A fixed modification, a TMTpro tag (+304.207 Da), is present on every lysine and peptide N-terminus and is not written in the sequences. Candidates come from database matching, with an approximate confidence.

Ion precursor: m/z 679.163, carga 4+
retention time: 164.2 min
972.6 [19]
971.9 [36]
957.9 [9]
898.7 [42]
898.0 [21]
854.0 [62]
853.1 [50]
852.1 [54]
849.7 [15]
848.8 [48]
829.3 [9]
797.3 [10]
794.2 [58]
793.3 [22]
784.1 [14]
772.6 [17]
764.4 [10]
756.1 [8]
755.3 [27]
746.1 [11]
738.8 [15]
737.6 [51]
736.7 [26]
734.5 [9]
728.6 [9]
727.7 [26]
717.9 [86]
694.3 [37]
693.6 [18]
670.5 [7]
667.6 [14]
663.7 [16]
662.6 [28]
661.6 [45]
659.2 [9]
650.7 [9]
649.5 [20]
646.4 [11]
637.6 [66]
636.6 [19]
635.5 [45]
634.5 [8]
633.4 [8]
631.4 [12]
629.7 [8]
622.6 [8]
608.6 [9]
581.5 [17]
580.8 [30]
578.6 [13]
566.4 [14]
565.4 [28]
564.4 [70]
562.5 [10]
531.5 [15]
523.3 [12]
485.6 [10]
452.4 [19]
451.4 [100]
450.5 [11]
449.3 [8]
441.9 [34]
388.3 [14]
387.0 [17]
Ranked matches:
* MLIVEKMLEVFHAIK [secure]
Modifications: only the fixed ones
Calculated monoisotopic mass: 2712.6256 Da
Share of listed intensity explained: 34%
Bonds covered: 7 of 14
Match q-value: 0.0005
From protein: Coatomer subunit beta (COPB1, P53618)
Protein positions: 436-450
Measured neutral mass: 2712.623 Da
Order not shown by the fragments: M1-M7, V10-F11
Peak labels:
972.6 [19] "n/a"
971.9 [36] "b11++"
957.9 [9] "n/a"
898.7 [42] "n/a"
898.0 [21] "n/a"
854.0 [62] "n/a"
853.1 [50] "n/a"
852.1 [54] "n/a"
849.7 [15] "n/a"
848.8 [48] "b9++"
829.3 [9] "n/a"
797.3 [10] "n/a"
794.2 [58] "n/a"
793.3 [22] "n/a"
784.1 [14] "b8++"
772.6 [17] "y4"
764.4 [10] "n/a"
756.1 [8] "n/a"
755.3 [27] "n/a"
746.1 [11] "n/a"
738.8 [15] "n/a"
737.6 [51] "n/a"
736.7 [26] "n/a"
734.5 [9] "n/a"
728.6 [9] "n/a"
727.7 [26] "b7++"
717.9 [86] "b13+++"
694.3 [37] "n/a"
693.6 [18] "n/a"
670.5 [7] "n/a"
667.6 [14] "n/a"
663.7 [16] "n/a"
662.6 [28] "n/a"
661.6 [45] "n/a"
659.2 [9] "n/a"
650.7 [9] "n/a"
649.5 [20] "n/a"
646.4 [11] "n/a"
637.6 [66] "n/a"
636.6 [19] "y3 isotope"
635.5 [45] "y3"
634.5 [8] "a3"
633.4 [8] "n/a"
631.4 [12] "n/a"
629.7 [8] "n/a"
622.6 [8] "n/a"
608.6 [9] "n/a"
581.5 [17] "n/a"
580.8 [30] "n/a"
578.6 [13] "n/a"
566.4 [14] "n/a"
565.4 [28] "y2 isotope"
564.4 [70] "y2"
562.5 [10] "n/a"
531.5 [15] "b2-H2O"
523.3 [12] "n/a"
485.6 [10] "n/a"
452.4 [19] "y1 isotope"
451.4 [100] "y1"
450.5 [11] "n/a"
449.3 [8] "n/a"
441.9 [34] "n/a"
388.3 [14] "n/a"
387.0 [17] "n/a"

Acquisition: This sample is of Homo sapiens origin. Recorded for this sample: strain: HEK293T; material: cultured cells; extract: AHA-labelled newly synthesized proteins, streptavidin enrichment. The digest was prepared with trypsin. The peptide ions were fragmented by CID; the mass spectrometer was Orbitrap Fusion Lumos. Fragment masses are of low resolution, good to about 0.5 m/z.